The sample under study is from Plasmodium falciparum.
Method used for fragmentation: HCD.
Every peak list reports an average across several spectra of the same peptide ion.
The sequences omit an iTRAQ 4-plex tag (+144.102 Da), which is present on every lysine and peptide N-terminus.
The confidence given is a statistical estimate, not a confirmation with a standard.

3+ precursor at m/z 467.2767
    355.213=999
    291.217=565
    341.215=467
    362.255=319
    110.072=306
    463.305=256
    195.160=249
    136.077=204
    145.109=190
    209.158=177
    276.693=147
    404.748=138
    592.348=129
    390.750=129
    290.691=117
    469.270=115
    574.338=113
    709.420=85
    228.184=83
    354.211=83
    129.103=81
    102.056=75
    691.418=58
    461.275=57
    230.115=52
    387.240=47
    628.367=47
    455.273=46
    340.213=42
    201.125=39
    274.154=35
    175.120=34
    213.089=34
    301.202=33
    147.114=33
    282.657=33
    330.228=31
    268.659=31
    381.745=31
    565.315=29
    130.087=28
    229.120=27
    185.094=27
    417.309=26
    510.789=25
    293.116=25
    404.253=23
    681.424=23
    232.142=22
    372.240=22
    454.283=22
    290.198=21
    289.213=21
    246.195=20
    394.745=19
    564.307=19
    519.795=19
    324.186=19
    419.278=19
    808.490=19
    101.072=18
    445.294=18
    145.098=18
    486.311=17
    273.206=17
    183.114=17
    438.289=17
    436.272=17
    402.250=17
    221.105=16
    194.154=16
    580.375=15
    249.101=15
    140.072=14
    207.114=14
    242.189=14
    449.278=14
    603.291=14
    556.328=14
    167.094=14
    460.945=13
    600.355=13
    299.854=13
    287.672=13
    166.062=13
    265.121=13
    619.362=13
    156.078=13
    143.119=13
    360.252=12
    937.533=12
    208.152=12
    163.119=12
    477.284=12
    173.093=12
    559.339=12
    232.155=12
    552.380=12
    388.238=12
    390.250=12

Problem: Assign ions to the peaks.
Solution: y(1) +K at 291.22; y(2) +A at 362.26; y(3) +T at 463.31; y(3)²⁺ at 232.16; y(4) +E at 592.35; y(5) +V at 691.42; y(6)³⁺ +E at 274.15; b(1) +K at 417.31; b(1)²⁺ at 209.16; b(2) +Y at 580.38; b(2)²⁺ at 290.69; b(3) +E at 709.42; b(3)²⁺ at 355.21; b(4) +V at 808.49; b(4)²⁺ at 404.75; b(5) +E at 937.53; b(5)²⁺ at 469.27; b(6)²⁺ +T at 519.80; y(1)-H2O at 273.21; y(3)-H2O at 445.29; y(4)-H2O at 574.34; y(4)-H2O²⁺ at 287.67; b(6)-H2O²⁺ at 510.79; a(2) at 552.38; a(3) at 681.42; prec-H2O³⁺ at 461.28; int(TA-CO) at 145.10; int(TA) at 173.09; int(EV-CO) at 201.13; int(EV) at 229.12; int(YE-CO) at 265.12; int(YE) at 293.12; imm. E at 102.06; imm. Y at 136.08; cleaved tag at 145.11

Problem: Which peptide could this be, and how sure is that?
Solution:
#1 KYEVETAK (secure)